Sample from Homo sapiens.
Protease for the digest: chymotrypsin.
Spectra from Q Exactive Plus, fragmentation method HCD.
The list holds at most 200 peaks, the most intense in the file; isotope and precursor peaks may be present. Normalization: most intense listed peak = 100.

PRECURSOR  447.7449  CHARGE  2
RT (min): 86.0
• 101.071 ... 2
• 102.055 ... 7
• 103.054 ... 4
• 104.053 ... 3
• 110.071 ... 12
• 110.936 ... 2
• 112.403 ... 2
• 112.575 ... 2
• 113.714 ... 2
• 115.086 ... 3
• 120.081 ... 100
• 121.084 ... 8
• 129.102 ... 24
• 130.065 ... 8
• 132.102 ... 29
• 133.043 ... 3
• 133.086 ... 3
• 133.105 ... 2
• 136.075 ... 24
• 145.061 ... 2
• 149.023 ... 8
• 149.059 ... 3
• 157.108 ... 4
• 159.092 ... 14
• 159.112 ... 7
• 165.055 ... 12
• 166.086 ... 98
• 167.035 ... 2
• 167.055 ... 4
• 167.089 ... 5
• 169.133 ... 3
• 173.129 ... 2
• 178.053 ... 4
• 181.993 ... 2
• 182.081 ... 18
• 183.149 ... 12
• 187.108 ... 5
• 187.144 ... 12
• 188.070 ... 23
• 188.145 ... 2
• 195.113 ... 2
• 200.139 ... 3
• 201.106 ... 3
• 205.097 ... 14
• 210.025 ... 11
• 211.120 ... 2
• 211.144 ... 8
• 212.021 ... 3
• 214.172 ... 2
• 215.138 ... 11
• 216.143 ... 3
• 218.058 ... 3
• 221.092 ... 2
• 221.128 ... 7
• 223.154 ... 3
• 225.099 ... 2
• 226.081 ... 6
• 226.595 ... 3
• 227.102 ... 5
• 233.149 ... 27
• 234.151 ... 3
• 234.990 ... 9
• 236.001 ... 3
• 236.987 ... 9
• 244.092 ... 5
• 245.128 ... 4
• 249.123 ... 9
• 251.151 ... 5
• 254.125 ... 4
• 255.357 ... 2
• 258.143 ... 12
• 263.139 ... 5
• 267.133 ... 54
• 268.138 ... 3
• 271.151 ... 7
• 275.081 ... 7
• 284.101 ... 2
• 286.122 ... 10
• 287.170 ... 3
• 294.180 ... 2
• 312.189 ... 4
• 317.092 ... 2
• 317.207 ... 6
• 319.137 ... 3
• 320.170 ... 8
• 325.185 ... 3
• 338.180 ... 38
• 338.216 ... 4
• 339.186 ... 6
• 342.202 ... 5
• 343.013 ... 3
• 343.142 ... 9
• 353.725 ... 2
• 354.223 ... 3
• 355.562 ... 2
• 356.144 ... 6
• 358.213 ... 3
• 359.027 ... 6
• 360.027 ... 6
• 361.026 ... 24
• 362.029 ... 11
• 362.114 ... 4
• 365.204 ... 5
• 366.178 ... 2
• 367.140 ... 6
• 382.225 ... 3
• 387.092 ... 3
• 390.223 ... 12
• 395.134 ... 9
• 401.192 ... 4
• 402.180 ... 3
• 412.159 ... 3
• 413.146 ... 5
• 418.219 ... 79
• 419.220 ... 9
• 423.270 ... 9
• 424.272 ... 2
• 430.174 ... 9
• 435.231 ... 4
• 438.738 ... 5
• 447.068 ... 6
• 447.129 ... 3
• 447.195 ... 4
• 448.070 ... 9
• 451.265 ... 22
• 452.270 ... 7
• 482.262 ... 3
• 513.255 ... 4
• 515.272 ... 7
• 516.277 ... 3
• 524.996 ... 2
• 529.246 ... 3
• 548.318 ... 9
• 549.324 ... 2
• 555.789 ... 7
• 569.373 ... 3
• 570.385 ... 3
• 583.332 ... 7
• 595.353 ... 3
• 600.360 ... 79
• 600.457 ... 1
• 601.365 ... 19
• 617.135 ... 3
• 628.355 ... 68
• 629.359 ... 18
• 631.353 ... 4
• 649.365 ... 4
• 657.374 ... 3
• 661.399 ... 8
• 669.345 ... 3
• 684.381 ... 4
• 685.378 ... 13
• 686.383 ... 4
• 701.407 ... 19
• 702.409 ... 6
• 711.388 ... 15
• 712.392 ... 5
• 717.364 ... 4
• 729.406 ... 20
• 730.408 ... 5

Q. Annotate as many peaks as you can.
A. y1 (166.09); y2 (267.13); b2 (271.15); b3 (418.22); b4 (515.27); b4²⁺ (258.14); b5 (628.36); b6 (729.41); b6²⁺ (365.20); y2-H2O (249.12); b2-NH3 (254.13); b3-NH3 (401.19); b6-H2O (711.39); a3 (390.22); a5 (600.36); a6 (701.41); precursor-H2O²⁺ (438.74); internal PIT-H2O (294.18); internal PIT (312.19); internal FPI (358.21); imm(F) (120.08); imm(F) 13C (121.08); y1 13C (167.09); y2 13C (268.14); b3 13C (419.22); b4 13C (516.28); a5 13C (601.37); b5 13C (629.36); a6 13C (702.41); b6-H2O 13C (712.39); b6 13C (730.41)

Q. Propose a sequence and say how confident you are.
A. RNFPITF
Match probability: 0.99